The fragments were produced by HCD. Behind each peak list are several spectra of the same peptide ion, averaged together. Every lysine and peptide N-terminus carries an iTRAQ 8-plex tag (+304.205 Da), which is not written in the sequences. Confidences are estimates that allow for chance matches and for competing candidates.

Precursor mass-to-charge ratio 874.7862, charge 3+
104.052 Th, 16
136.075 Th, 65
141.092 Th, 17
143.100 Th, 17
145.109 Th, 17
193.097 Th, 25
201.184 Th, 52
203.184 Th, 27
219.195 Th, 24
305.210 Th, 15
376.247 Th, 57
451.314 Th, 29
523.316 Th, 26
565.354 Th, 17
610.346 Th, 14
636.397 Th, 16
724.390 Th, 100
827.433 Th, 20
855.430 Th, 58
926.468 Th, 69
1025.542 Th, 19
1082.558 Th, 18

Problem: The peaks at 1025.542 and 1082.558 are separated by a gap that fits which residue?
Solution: The separation is 57.016, consistent with glycine (G) at residue mass 57.021.

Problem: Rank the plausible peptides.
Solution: AFSNMAVGYNNVDVEAANK [0.99]

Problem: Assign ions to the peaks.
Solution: 724.39 [b4]; 926.47 [b6]; 136.08 [Imm-Y]; 855.43 [b5]; 376.25 [b1]; 451.31 [y1]; 523.32 [b2]; 827.43 [a5]; 1025.54 [b7]; 1082.56 [b8]; 565.35 [y2]; 104.05 [Imm-M]; 636.40 [y3]; 305.21 [intact tag]; 610.35 [b3]

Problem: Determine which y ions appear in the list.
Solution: y1, y2 and y3.

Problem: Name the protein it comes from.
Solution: Glycerate dehydrogenase HPR, peroxisomal (HPR, Q9C9W5), residues 89 to 107.

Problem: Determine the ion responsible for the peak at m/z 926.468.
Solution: Identity of m/z 926.468: b6 - the first 6 residues (AFSNMA), charge 1+.